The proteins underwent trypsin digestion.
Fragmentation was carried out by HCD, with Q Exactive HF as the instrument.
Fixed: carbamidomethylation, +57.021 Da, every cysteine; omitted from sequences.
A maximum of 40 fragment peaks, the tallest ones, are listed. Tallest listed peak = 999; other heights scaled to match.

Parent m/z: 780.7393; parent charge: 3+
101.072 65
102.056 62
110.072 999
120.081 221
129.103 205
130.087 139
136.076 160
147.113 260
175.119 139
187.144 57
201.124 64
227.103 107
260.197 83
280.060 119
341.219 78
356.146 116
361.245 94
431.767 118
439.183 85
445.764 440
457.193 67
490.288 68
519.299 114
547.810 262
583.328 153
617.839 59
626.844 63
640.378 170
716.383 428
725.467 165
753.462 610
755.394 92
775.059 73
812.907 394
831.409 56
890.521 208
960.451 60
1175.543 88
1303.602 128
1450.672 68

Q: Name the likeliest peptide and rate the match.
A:
#1 RLGEIALHFGASQEDPEETIK - 99%

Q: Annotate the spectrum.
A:
  147.113 y1 +K
  260.197 y2 +I
  361.245 y3 +T
  490.288 y4 +E
  716.383 y6 +PE
  831.409 y7 +D
  960.451 y8 +E
  1175.543 y10 +SQ
  1303.602 y12 +GA
  1450.672 y13 +F
  640.378 b6
  753.462 b7 +L
  890.521 b8 +H
  445.764 b8++
  519.299 b9++ +F
  547.810 b10++ +G
  583.328 b11++ +A
  626.844 b12++ +S
  755.394 b14++ +QE
  812.907 b15++ +D
  129.103 y1-H2O
  130.087 y1-NH3
  617.839 b12-H2O++
  725.467 a7
  775.059 precursor-NH3+++
  227.103 int(PE)
  356.146 int(PEE)
  457.193 int(PEET)
  101.072 Imm-Q
  102.056 Imm-E
  110.072 Imm-H
  120.081 Imm-F

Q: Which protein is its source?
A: Alcohol dehydrogenase 4 (ADH4, P10127, Saccharomyces cerevisiae), residues 302 to 322.

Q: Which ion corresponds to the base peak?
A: The annotation at m/z 110.072 is Imm-H, which stands for the immonium ion of histidine.